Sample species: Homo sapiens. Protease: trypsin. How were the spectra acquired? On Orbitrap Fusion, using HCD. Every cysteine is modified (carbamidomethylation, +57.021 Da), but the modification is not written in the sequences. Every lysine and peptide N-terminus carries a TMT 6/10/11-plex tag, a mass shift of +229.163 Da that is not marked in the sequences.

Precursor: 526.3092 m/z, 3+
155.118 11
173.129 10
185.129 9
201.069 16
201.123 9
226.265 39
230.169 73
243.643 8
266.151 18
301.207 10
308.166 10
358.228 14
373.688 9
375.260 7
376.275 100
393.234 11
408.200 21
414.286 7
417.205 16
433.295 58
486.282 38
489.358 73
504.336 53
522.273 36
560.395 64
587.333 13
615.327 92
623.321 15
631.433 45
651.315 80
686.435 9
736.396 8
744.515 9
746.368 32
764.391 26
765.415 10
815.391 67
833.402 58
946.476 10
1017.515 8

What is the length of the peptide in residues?
Peptide length = 11 residues.

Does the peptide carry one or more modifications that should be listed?
Modifications to report: none.

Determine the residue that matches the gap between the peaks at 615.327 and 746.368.
Difference 131.041, in line with methionine (M) (residue mass 131.040).

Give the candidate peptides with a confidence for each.
1. AGQEMSLAALK [confident]

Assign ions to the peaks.
* 376.275 = y1
* 489.358 = y2
* 560.395 = y3
* 631.433 = y4
* 744.515 = y5
* 301.207 = b1
* 358.228 = b2
* 486.282 = b3
* 615.327 = b4
* 746.368 = b5
* 833.402 = b6
* 946.476 = b7
* 1017.515 = b8
* 815.391 = b6-H2O
* 587.333 = a4
* 173.129 = int SL-CO
* 185.129 = int LA
* 201.123 = int SL
* 230.169 = intact tag

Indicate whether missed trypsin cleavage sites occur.
Count: 0.

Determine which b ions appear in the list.
b1, b2, b3, b4, b5, b6, b7 and b8.